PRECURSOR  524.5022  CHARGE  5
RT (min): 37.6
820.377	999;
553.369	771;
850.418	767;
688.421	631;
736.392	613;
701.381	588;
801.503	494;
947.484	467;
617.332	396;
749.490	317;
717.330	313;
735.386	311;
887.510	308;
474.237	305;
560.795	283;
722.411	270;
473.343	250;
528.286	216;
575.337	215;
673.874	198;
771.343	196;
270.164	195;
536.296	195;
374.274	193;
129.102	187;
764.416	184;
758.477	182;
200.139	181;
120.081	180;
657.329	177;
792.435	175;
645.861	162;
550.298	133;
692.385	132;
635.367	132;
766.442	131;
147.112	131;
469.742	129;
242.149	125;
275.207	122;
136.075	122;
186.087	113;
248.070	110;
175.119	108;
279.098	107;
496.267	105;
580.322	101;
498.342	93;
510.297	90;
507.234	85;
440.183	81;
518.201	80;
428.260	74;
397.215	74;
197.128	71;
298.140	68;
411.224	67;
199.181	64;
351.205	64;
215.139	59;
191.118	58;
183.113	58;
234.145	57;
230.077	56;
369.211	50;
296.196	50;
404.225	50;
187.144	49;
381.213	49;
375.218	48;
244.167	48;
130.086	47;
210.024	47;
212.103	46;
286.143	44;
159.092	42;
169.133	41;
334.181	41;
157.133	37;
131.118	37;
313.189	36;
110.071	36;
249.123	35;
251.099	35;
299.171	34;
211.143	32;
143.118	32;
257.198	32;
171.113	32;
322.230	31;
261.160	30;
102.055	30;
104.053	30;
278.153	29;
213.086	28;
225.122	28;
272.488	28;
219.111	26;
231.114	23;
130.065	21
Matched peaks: y8 at 887.510, y13^2+ at 722.411, y4 at 473.343, y3 at 374.274, y1-H2O at 129.102, y7 at 758.477, b13^2+ at 766.442, y1 at 147.112, b2 at 242.149, y2 at 275.207, b9^2+ at 510.297, b4-NH3 at 397.215, y1-NH3 at 130.086, b3 at 313.189, imm. H at 110.071, y2-H2O at 257.198, y6^2+ at 322.230, imm. E at 102.055, b2-NH3 at 225.122
Rank 1: IQATLLEIHRLENVTEDGLVVKK
P(correct): 0.90
PTMs: none | Formula: C116H200N32O36 | Matched intensity: 15% | Bonds covered: 12 of 22 | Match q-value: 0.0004 | Order taken from the database: I1-Q2, T4-H9, L11-N13, V14-T15, G18-L19

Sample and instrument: Source species: Polytomella sp. SAG 198.80. Sample details: strain: SAG 198.80; material: cells; medium: HBP medium with butyrate (1 gC/L); time: exponential growth phase. Peptides were generated by digestion with trypsin. Data were collected on Q Exactive HF.